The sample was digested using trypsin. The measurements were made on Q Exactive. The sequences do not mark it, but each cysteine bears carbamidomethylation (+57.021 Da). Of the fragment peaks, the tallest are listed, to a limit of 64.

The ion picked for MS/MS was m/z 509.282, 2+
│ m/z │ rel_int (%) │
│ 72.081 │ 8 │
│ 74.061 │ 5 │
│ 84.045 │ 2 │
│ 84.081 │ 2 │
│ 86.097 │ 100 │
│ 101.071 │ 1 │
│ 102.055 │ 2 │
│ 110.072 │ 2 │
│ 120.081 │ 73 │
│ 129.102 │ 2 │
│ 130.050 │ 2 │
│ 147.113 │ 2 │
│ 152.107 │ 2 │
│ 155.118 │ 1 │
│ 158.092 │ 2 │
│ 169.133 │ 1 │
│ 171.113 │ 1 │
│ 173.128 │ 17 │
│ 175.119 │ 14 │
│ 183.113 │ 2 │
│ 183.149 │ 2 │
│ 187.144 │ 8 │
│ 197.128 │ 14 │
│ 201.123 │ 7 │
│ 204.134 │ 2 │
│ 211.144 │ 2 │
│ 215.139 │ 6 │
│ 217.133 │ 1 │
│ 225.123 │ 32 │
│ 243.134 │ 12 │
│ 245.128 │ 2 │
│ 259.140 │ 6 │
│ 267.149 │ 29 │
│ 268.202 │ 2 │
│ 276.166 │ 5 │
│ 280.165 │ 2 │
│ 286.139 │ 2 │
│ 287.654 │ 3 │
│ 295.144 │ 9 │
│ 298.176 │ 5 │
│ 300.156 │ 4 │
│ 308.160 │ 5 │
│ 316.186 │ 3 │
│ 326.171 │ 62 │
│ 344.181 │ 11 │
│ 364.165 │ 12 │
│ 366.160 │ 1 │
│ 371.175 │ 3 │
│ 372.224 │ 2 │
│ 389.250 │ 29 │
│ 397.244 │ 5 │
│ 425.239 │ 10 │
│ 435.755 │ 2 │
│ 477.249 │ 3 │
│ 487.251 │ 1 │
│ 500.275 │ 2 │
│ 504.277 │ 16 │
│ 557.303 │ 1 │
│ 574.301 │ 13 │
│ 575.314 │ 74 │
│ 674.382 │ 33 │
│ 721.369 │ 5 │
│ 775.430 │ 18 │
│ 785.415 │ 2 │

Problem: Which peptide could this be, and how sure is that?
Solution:
- [Acetyl]-SLTVADLTR, very strong

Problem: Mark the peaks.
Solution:
  72.081 imm. V
  74.061 imm. T
  86.097 imm. L/I
  102.055 a1
  130.050 b1
  158.092 y1-NH3
  171.113 int VA
  173.128 int TV-CO
  175.119 y1
  183.113 int TV-H2O
  201.123 int TV
  215.139 a2
  225.123 b2-H2O
  243.134 b2
  259.140 y2-NH3
  276.166 y2
  286.139 int VAD
  300.156 int ADL
  316.186 a3
  326.171 b3-H2O
  344.181 b3
  372.224 y3-NH3
  389.250 y3
  425.239 b4-H2O
  435.755 y8-H2O++
  487.251 y4-NH3
  500.275 parent-H2O++
  504.277 y4
  557.303 y5-H2O
  575.314 y5
  674.382 y6
  775.430 y7
Another precursor seems to contribute: FFFPLCGK/2 at m/z 508.26, with y1 147.113, y2 204.134, b2 295.144, y3 364.165, y4 477.249, y5 574.301, y6 721.369